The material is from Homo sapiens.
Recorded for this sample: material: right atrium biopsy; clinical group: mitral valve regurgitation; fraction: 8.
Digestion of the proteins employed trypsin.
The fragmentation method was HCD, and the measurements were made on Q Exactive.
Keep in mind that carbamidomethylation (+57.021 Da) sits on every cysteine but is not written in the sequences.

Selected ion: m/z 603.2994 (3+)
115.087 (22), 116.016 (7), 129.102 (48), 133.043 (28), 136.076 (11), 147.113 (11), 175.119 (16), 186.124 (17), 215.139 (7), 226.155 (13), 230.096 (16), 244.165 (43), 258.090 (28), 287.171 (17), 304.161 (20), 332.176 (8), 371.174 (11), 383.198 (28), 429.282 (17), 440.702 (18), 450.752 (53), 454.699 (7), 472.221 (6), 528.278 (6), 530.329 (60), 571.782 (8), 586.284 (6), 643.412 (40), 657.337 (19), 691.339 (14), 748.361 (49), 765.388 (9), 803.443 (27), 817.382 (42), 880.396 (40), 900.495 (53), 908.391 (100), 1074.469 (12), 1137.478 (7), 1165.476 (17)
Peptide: LEREYGCPCITGKPK
Estimated probability: 99%
Modified residues: only the fixed ones | Error: +0.4 ppm | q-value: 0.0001 | Source protein: Elongation factor G, mitochondrial (GFM1, Q96RP9) | Residues: 508-522 | Organism: Homo sapiens
Ions assigned:
* 129.102 = y1-H2O
* 133.043 = C(cam) immonium
* 136.076 = Y immonium
* 147.113 = y1
* 186.124 = int GK
* 215.139 = a2
* 226.155 = y2-H2O
* 230.096 = int CP-CO
* 244.165 = y2
* 258.090 = int CP
* 287.171 = int TGK
* 371.174 = int PCI
* 429.282 = y4
* 450.752 = y8++
* 454.699 = b7++
* 472.221 = int PCIT
* 528.278 = b4
* 530.329 = y5
* 643.412 = y6
* 657.337 = int PCITGK
* 691.339 = b5
* 748.361 = b6
* 803.443 = y7
* 880.396 = a7
* 900.495 = y8
* 908.391 = b7
* 1137.478 = a9
* 1165.476 = b9